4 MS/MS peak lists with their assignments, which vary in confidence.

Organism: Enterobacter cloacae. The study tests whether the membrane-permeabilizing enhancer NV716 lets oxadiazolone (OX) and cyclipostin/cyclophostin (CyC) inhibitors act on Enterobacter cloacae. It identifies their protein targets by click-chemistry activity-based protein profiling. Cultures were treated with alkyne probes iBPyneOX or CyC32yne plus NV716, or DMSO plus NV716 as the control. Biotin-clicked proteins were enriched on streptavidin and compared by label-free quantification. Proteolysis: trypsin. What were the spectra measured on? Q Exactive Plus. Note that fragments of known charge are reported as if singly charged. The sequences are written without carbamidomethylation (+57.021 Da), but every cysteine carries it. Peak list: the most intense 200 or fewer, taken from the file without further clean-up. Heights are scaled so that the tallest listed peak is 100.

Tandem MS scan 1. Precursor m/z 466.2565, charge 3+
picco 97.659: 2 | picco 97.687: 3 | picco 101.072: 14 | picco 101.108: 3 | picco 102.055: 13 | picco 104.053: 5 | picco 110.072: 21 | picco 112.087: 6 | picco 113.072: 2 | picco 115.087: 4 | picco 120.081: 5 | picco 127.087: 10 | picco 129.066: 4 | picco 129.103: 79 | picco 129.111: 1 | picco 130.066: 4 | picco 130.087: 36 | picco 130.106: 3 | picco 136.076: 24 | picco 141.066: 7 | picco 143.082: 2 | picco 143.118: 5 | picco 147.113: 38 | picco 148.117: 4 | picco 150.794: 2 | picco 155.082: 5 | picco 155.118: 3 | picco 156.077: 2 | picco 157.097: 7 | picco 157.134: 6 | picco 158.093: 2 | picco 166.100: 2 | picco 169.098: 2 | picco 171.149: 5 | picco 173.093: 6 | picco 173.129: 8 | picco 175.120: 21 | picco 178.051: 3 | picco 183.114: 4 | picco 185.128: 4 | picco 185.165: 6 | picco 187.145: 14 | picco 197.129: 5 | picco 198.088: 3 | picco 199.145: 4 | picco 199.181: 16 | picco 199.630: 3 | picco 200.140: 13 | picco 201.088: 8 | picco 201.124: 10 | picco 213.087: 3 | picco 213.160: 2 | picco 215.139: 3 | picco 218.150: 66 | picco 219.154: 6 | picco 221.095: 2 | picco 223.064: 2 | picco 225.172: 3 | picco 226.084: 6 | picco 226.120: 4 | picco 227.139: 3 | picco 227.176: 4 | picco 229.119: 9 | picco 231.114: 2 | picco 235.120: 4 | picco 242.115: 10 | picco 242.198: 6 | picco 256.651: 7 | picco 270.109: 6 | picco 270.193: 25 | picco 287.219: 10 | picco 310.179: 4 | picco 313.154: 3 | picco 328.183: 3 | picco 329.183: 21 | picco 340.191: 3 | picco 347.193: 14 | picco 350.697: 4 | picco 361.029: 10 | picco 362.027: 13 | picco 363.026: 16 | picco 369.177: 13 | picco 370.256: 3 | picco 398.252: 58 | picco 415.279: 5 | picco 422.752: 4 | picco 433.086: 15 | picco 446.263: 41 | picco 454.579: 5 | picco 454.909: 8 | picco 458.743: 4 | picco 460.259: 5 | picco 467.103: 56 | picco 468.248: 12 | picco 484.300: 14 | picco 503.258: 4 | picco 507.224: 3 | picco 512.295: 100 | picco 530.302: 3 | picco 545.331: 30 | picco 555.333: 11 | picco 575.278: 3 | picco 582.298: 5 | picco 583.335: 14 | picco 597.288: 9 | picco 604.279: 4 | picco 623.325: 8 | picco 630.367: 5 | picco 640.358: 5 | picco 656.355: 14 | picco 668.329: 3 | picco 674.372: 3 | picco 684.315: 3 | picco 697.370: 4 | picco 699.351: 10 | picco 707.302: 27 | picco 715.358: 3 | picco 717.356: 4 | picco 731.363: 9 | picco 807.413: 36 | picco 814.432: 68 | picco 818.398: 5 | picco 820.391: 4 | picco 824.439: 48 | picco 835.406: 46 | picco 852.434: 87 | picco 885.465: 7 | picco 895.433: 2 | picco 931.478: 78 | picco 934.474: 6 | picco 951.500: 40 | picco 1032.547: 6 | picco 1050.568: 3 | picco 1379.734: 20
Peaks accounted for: 101.072 immonium Q | 101.108 immonium K | 102.055 immonium E | 112.087 immonium R-NH3 | 113.072 internal GT[Dehydrated]-CO | 127.087 b2-NH3++ | 129.066 internal AG | 129.103 y1-H2O+ | 130.087 y1-NH3+ | 141.066 internal GT[Dehydrated] | 147.113 y1+ | 148.117 y1+ M+1 | 171.149 internal VV-CO | 173.093 internal EA-CO | 199.145 internal VV | 199.630 b3++ | 200.140 y2-H2O+ | 201.088 internal EA | 201.124 y2-NH3+ | 213.087 internal T[Dehydrated]E | 218.150 y2+ | 219.154 y2+ M+1 | 229.119 internal EV | 242.198 a2+ | 256.651 b4++ | 270.109 internal GT[Dehydrated]E | 270.193 b2+ | 329.183 y3-H2O+ | 347.193 y3+ | 369.177 internal GT[Dehydrated]EV | 370.256 a3+ | 398.252 b3+ | 446.263 y4+ | 460.259 precursor-H2O+++ | 484.300 a4+ | 512.295 b4+ | 545.331 y5+ | 555.333 a5+ | 583.335 b5+ | 623.325 b6-NH3+ | 640.358 b6+ | 674.372 y6+ | 814.432 y8+ | 824.439 a8+ | 835.406 b8-NH3+ | 852.434 b8+ | 885.465 y9+ | 934.474 b9-NH3+ | 951.500 b9+ | 1050.568 b10+
Possible peptides:
- RIQNAGT[Dehydrated]EVVEAK - medium
- RIQNAGTE[Dehydrated]VVEAK - very low
The fragments leave the site open.
Species: Enterobacter cloacae | Observed mass: 1395.748 Da

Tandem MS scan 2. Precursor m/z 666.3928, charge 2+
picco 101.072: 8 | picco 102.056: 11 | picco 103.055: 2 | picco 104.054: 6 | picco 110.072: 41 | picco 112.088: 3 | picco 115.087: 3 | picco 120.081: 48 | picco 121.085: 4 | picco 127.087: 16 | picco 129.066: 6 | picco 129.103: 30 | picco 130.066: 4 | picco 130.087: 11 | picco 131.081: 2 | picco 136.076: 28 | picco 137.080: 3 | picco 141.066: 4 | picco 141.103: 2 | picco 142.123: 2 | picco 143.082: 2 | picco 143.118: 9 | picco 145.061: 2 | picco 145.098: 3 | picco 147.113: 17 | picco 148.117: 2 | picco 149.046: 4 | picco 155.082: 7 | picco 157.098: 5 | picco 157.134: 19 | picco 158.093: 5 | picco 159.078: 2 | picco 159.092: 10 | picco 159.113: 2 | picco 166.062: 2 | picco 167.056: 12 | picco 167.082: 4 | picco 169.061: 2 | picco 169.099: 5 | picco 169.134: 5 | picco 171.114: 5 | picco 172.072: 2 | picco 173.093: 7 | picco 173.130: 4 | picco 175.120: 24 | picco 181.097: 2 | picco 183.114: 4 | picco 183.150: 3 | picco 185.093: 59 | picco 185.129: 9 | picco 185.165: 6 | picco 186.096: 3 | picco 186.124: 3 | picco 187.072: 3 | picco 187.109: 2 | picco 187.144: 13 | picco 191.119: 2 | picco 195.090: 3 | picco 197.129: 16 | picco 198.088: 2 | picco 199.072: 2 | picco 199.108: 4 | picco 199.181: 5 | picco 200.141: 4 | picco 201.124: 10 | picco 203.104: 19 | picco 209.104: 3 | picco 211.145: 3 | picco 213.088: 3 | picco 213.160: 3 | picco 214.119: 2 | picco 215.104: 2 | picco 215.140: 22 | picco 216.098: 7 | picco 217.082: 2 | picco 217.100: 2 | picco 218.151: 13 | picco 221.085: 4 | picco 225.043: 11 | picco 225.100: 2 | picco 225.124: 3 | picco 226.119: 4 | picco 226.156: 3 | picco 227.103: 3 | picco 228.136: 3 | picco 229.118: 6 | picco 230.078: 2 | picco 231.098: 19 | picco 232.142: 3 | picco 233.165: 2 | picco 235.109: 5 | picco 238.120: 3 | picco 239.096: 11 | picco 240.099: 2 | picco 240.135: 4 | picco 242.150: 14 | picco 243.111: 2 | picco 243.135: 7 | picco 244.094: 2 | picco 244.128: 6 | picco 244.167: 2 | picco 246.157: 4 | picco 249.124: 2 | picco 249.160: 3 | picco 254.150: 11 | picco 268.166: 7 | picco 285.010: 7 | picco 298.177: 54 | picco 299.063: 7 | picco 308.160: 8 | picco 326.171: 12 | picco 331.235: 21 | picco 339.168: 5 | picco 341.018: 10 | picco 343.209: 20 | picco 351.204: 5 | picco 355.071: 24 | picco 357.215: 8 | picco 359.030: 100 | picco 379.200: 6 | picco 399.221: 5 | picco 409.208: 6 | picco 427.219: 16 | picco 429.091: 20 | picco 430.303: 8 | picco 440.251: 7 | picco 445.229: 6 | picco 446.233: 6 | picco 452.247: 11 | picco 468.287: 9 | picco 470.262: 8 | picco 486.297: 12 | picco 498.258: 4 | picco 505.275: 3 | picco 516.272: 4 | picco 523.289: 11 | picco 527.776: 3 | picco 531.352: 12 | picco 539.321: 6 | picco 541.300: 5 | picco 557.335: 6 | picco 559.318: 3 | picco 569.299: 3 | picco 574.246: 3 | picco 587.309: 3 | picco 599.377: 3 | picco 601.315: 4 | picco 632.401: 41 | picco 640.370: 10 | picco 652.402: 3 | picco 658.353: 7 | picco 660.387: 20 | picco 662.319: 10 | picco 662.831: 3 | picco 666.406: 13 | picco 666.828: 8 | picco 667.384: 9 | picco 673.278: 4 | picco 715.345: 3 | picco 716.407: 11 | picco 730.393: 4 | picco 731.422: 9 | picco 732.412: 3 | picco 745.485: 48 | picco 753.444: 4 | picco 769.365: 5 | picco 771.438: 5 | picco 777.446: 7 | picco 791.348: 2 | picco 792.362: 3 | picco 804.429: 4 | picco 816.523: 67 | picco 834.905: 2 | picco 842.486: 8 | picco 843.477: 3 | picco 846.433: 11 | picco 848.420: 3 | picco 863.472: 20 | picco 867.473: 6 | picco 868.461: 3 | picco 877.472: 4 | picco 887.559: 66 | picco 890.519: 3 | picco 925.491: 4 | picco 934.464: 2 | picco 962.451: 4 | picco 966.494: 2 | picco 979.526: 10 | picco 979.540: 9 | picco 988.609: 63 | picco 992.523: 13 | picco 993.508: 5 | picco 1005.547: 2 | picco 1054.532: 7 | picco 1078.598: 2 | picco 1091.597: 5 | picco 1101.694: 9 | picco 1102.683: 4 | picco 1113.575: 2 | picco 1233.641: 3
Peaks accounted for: 129.103 y1-H2O+ | 130.087 y1-NH3+ | 147.113 y1+ | 148.117 y1+ M+1 | 200.141 y2-H2O+ | 201.124 y2-NH3+ | 203.104 a2+ | 213.088 b2-H2O+ | 218.151 y2+ | 226.119 internal TAA-H2O | 231.098 b2+ | 244.128 internal TAA | 326.171 b3-H2O+ | 331.235 y3+ | 357.215 internal LTAA | 427.219 b4-H2O+ | 430.303 y4+ | 445.229 b4+ | 486.297 y10-NH3++ | 498.258 b5-H2O+ | 516.272 b5+ | 531.352 y5+ | 569.299 b6-H2O+ | 587.309 b6+ | 632.401 y6+ | 745.485 y7+ | 816.523 y8+ | 887.559 y9+ | 988.609 y10+ | 1101.694 y11+
Possible peptides:
- TT[Formyl]LTAAITTVLAK - low
- T[Formyl]TLTAAITTVLAK - very low
- [Formyl]-TTLTAAITTVLAK - very low
The fragments leave the site open.
Observed mass: 1330.771 Da

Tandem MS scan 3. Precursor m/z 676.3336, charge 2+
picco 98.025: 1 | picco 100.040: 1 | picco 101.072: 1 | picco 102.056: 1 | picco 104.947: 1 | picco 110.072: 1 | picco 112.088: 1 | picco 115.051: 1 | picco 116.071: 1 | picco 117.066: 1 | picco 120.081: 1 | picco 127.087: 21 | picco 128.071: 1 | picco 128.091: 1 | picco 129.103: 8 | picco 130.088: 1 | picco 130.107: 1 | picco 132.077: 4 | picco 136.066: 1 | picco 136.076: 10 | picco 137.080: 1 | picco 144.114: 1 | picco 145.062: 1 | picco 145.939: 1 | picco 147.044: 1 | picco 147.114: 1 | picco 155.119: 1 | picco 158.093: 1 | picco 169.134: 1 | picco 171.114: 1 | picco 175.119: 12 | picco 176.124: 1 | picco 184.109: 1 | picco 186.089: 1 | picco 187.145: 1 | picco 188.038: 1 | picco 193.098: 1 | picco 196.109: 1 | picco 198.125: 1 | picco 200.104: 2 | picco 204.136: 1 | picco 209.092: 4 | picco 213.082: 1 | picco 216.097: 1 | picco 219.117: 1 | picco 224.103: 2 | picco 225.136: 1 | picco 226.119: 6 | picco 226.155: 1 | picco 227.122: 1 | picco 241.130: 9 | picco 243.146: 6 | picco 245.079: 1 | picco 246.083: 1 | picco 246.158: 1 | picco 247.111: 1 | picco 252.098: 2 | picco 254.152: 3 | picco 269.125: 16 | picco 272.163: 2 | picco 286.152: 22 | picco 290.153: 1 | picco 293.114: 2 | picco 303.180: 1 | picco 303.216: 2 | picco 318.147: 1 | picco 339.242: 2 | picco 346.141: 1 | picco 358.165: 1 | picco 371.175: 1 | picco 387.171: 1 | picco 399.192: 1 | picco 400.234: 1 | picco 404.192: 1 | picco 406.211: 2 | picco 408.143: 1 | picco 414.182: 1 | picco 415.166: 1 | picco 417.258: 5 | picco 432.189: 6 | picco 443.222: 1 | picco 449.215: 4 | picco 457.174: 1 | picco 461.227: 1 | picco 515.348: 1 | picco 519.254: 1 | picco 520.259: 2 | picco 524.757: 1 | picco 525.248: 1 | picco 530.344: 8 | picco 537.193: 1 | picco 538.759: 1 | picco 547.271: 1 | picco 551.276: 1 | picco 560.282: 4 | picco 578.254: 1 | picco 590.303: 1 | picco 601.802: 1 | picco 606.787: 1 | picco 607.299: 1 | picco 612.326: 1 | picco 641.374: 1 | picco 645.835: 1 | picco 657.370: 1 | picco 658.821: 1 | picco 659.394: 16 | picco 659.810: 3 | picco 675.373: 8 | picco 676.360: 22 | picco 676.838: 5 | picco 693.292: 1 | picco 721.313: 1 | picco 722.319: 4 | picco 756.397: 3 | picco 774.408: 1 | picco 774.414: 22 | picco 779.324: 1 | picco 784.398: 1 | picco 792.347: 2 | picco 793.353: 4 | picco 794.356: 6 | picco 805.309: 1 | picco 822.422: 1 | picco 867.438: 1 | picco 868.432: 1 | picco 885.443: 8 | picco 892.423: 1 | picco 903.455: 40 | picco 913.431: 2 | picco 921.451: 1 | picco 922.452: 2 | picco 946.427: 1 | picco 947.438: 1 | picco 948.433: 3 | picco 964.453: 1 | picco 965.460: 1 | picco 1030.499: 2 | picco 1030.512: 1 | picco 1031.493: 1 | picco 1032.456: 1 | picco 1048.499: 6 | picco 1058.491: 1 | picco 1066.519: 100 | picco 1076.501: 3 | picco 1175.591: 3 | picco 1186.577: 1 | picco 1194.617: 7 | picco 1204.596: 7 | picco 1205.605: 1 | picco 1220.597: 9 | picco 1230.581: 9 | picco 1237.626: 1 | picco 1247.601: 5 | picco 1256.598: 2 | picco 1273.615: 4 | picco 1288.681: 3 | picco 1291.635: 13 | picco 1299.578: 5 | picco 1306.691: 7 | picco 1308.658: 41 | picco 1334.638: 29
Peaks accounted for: 102.056 immonium E | 112.088 immonium R-NH3 | 136.076 immonium Y | 137.080 immonium Y M+1 | 158.093 y1-NH3+ | 175.119 y1+ | 176.124 y1+ M+1 | 243.146 internal NK | 245.079 internal ED | 246.083 internal ED M+1 | 269.125 b2-NH3+ | 286.152 b2+ | 293.114 internal YE | 303.216 y2+ | 358.165 internal DEI | 400.234 y3-NH3+ | 408.143 internal YED | 417.258 y3+ | 432.189 b3-NH3+ | 443.222 y7-H2O++ | 449.215 b3+ | 524.757 y8-H2O++ | 525.248 y8-NH3++ | 530.344 y4+ | 578.254 b4+ | 641.374 y5-H2O+ | 659.394 y5+ | 693.292 b5+ | 756.397 y6-H2O+ | 774.408 y6+ | 805.309 b6-NH3+ | 885.443 y7-H2O+ | 903.455 y7+ | 1048.499 y8-H2O+ | 1066.519 y8+ | 1220.597 y9-NH3+ | 1237.626 y9+
Possible peptides:
- NK[Carbamyl]YEDEINKR - medium
- [Carbamyl]-NKYEDEINKR - very low
The fragments leave the site open.
Observed mass: 1350.653 Da

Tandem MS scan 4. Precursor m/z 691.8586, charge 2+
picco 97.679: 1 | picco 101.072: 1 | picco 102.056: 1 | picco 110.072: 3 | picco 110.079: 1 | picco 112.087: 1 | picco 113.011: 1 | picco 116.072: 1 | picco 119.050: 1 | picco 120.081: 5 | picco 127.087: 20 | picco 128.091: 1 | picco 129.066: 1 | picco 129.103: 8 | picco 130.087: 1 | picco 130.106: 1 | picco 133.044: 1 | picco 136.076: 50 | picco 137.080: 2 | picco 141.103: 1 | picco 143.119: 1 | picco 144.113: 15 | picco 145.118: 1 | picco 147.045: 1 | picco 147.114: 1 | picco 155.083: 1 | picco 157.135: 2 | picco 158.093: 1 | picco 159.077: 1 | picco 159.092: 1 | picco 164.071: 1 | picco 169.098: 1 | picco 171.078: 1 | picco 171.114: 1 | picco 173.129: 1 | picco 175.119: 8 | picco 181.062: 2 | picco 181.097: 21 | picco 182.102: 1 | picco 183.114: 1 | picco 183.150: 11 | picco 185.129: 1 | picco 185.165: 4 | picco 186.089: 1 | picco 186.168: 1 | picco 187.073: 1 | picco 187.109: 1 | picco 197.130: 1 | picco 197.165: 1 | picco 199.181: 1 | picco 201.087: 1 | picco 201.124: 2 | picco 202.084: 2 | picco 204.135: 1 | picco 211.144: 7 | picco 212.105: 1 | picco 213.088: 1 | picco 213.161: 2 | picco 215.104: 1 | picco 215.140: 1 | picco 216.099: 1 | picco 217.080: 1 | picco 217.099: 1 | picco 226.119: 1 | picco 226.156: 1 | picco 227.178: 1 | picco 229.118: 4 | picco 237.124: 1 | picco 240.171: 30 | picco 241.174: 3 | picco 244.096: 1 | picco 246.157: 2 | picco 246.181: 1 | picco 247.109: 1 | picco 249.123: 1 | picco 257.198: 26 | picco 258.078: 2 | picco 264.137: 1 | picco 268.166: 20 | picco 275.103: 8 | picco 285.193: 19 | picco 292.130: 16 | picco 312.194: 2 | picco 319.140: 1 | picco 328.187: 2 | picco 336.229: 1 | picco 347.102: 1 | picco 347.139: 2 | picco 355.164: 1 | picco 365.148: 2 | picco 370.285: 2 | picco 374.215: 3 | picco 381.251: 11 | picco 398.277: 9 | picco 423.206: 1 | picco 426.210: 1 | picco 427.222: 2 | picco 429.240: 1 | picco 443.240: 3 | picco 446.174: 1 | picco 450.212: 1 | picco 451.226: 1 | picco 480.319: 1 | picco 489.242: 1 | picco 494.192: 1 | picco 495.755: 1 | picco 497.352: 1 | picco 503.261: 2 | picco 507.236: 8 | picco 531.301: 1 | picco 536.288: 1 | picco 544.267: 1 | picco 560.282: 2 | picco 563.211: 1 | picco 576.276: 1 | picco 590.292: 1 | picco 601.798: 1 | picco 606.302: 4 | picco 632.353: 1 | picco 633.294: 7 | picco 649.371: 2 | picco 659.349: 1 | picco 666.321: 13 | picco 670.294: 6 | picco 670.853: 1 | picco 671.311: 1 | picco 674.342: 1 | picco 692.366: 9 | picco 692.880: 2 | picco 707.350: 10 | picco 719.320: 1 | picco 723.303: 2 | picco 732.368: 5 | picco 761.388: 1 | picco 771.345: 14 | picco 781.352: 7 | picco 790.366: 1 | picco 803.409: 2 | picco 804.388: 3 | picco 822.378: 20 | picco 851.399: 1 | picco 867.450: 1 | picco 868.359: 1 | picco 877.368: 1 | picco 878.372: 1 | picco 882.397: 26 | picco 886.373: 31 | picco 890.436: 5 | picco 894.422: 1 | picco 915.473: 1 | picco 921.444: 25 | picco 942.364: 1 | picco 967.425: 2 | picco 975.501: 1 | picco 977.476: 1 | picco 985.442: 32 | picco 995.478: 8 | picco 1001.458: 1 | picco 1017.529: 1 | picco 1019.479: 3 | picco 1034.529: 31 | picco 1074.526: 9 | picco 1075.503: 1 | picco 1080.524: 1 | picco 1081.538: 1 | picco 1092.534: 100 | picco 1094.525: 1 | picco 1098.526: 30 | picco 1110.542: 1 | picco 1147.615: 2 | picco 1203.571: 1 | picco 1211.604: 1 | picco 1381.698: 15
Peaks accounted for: 112.087 immonium R-NH3 | 136.076 immonium Y | 137.080 immonium Y M+1 | 144.113 a1+ | 145.118 a1+ M+1 | 158.093 y1-NH3+ | 175.119 y1+ | 246.157 y2+ | 257.198 a2+ | 268.166 b2-NH3+ | 285.193 b2+ | 328.187 internal IVD | 370.285 a3+ | 381.251 b3-NH3+ | 398.277 b3+ | 450.212 y4+ | 480.319 b4-NH3+ | 507.236 y5+ | 560.282 b10-H2O++ | 606.302 y11++ | 670.294 y6+ | 707.350 y7-CH4SO+ | 771.345 y7+ | 822.378 y8-CH4SO+ | 868.359 y8-H2O+ | 886.373 y8+ | 921.444 y9-CH4SO+ | 967.425 y9-H2O+ | 985.442 y9+ | 1034.529 y10-CH4SO+ | 1080.524 y10-H2O+ | 1098.526 y10+ | 1147.615 y11-CH4SO+ | 1211.604 y11+
Possible peptides:
- K[Carbamyl]IIVDTYGGM[Oxidation]AR - fairly high
Calculated monoisotopic mass: 1381.7024 Da | Species: Enterobacter cloacae | Observed mass: 1381.703 Da